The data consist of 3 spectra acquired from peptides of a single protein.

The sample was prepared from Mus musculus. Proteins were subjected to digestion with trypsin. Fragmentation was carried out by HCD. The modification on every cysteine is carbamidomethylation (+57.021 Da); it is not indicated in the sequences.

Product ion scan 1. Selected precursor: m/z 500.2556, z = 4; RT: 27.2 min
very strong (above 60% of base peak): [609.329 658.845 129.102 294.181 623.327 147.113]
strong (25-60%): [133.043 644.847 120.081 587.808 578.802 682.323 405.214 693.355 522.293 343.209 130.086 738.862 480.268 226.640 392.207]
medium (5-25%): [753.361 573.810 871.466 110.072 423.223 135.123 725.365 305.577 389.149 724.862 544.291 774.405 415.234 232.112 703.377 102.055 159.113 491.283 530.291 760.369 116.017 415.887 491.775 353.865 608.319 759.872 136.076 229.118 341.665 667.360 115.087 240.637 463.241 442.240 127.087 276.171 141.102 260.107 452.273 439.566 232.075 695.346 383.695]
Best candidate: SVRHPERPGASAACVEFK
Chance of being right: 0.99
Interpreted peaks: 102.055 immonium E, 110.072 immonium H, 120.081 immonium F, 129.102 y1-H2O+, 130.086 y1-NH3+, 133.043 immonium C(cam), 147.113 y1+, 159.113 a2+, 229.118 int VE, 232.075 int AC, 232.112 int CV-CO, 240.637 b4++, 260.107 int CV, 276.171 y2-H2O+, 294.181 y2+, 341.665 y5++, 343.209 b3+, 389.149 int CVE, 392.207 b11+++, 405.214 y3-H2O+, 415.887 b12+++, 423.223 y3+, 439.566 b13+++, 452.273 a4+, 463.241 b4-NH3+, 480.268 b4+, 522.293 y4+, 544.291 b10++, 578.802 b11-H2O++, 587.808 b11++, 608.319 int PERPGA, 623.327 b12++, 658.845 b13++, 682.323 y5+, 738.862 b14++, 753.361 y6+, 759.872 y14++, 760.369 y14++ 13C

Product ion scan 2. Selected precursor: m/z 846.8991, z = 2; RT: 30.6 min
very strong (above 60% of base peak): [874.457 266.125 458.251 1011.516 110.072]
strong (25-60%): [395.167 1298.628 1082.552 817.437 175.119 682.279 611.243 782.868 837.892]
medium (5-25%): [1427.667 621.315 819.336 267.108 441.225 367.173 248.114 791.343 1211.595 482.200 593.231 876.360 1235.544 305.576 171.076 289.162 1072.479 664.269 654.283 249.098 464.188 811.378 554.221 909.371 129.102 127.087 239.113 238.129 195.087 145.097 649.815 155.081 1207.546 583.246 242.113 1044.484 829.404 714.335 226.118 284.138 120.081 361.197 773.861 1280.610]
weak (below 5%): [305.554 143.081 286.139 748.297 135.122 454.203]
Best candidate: AGHESEAHGPVYPWR
Chance of being right: 0.99
Interpreted peaks: 110.072 immonium H, 127.087 int GP-CO, 155.081 int GP, 175.119 y1+, 195.087 int GH, 238.129 a3+, 239.113 int HE-CO, 248.114 b3-H2O+, 249.098 int HE-H2O, 266.125 b3+, 267.108 int HE, 284.138 int PW, 361.197 y2+, 367.173 a4+, 395.167 b4+, 441.225 y3-NH3+, 454.203 a5+, 458.251 y3+, 464.188 b5-H2O+, 482.200 b5+, 583.246 a6+, 593.231 b6-H2O+, 611.243 b6+, 621.315 y4+, 649.815 y11++, 654.283 a7+, 664.269 b7-H2O+, 682.279 b7+, 714.335 y12++, 773.861 y13-H2O++, 782.868 y13++, 791.343 a8+, 811.378 y14++, 817.437 y6+, 819.336 b8+, 837.892 parent-H2O++, 874.457 y7+, 876.360 b9+, 1011.516 y8+, 1044.484 a11+, 1072.479 b11+, 1082.552 y9+, 1207.546 a12+, 1211.595 y10+, 1235.544 b12+, 1280.610 y11-H2O+, 1298.628 y11+, 1427.667 y12+

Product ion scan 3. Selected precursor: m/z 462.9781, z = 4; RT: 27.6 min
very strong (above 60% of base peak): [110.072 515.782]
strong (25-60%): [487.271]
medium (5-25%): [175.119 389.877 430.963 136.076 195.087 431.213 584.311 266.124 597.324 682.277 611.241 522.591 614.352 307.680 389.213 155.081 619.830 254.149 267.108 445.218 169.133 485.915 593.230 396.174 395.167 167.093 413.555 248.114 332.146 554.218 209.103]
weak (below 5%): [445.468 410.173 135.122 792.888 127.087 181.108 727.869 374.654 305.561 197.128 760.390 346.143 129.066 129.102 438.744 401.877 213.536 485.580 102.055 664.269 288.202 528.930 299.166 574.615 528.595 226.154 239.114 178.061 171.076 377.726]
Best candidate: AGHESEAHGPVYPWRR
Chance of being right: 0.99
Interpreted peaks: 102.055 immonium E, 110.072 immonium H, 127.087 int GP-CO, 129.066 b2+, 136.076 immonium Y, 155.081 int GP, 167.093 int GH-CO, 169.133 int PV-CO, 175.119 y1+, 181.108 int AH-CO, 195.087 int GH, 197.128 int PV, 209.103 int AH, 239.114 int HE-CO, 248.114 b3-H2O+, 254.149 int GPV, 266.124 b3+, 267.108 int HE, 299.166 y4-NH3++, 307.680 y4++, 389.213 y5++, 389.877 y9+++, 395.167 b4+, 410.173 b8++, 413.555 y10+++, 430.963 y14++++, 431.213 y14++++ 13C, 438.744 y6++, 445.218 y15++++, 445.468 y15++++ 13C, 485.580 y12+++, 485.915 y12+++ 13C, 487.271 y7++, 515.782 y8++, 528.595 y13+++, 528.930 y13+++ 13C, 584.311 y9++, 593.230 b6-H2O+, 597.324 y4-NH3+, 611.241 b6+, 614.352 y4+, 619.830 y10++, 664.269 b7-H2O+, 682.277 b7+, 727.869 y12++, 760.390 y5-NH3+

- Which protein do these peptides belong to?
  Cartilage intermediate layer protein 2 (Cilp2, D3Z7H8).

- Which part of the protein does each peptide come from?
  AGHESEAHGPVYPWR (874-888), AGHESEAHGPVYPWRR (874-889), SVRHPERPGASAACVEFK (983-1000).

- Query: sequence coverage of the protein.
  The coverage comes to 34 of 1162 residues, or 3%.